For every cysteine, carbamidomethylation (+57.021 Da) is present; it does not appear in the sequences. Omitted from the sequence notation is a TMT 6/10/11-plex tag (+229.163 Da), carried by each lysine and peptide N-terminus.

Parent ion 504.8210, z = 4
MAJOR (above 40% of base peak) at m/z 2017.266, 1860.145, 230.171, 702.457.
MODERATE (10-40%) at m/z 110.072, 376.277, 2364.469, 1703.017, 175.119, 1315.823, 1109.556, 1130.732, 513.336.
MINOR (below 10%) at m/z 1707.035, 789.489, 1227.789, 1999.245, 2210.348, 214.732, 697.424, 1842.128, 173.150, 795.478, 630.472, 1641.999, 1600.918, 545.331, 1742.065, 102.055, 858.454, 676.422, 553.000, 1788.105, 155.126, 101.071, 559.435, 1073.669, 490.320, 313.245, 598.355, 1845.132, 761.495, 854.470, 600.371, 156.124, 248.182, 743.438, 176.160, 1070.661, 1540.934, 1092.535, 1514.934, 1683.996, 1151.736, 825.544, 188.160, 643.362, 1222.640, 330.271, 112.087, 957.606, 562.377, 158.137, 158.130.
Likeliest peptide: KDSPPKNSVK - 99%
PTMs: only the fixed ones
Monoisotopic mass: 2015.2551 Da
Error: -0.1 ppm
Explained intensity: 25%
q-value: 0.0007
Taxon: Homo sapiens
Observed mass: 2015.255 Da
Residues whose order the peaks leave open: K1-D2, P5-K6, S8-V9
Peak identities:
230.171 intact tag
376.277 y1
559.435 a1
562.377 y3
676.422 y4
702.457 b2
761.495 a3
789.489 b3
1130.732 y6
1227.789 y7

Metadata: Organism of origin: Homo sapiens. Proteins were digested with trypsin. The measurements were made on Q Exactive HF-X. Fragment m/z values are singly charged equivalents where a charge could be assigned, and as recorded otherwise.